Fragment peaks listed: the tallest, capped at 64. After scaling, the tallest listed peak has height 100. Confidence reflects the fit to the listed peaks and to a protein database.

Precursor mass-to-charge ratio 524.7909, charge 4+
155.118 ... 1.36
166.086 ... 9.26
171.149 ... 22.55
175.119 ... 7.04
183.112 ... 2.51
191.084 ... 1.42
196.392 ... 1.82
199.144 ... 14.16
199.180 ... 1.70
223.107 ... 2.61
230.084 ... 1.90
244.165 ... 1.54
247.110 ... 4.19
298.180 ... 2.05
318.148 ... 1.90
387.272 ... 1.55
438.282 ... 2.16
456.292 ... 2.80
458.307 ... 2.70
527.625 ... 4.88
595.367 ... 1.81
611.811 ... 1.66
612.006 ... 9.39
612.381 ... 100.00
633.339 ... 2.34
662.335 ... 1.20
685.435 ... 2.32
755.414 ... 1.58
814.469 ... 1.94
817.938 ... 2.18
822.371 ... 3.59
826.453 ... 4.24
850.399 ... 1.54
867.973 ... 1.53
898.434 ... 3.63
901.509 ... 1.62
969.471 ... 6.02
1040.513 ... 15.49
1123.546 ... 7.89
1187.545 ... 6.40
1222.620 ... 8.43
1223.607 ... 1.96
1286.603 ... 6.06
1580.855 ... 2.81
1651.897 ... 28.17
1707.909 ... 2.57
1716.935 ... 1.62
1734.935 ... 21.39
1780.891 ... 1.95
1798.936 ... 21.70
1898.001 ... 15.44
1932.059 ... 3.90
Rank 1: VVVM[Oxidation]AATNRPNSIDPALRR, 85%
Mods: oxidation on M4 | Elemental formula: C88H154N30O27S | Mass error: +1.2 ppm | Share of listed intensity explained: 40% | From protein: CDC48 protein (SMACR_00109, A0A8S8ZNS3) | Organism: Sordaria macrospora | Peptide ends: one end was not made by the enzyme
Fragment annotation:
* 1651.897 = y15
* 171.149 = a2
* 1798.936 = y16
* 1734.935 = y16-CH4SO
* 1898.001 = y17
* 199.144 = b2
* 175.119 = y1
* 527.625 = y14+++
* 826.453 = y15++
* 1580.855 = y14
* 633.339 = y17+++
* 817.938 = y15-NH3++
* 438.282 = int. PALR
* 318.148 = int. VM[Oxidation]A
* 595.367 = y5-NH3
* 755.414 = y13++

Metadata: The biological material was derived from Sordaria macrospora. The sample: strain: R19027 (wild type); genotype: wild type; genome: PRJNA391581; material: mycelium; time: 7 days; medium: BMM liquid medium; method: trypsin digestion, pH 8. Digested with trypsin.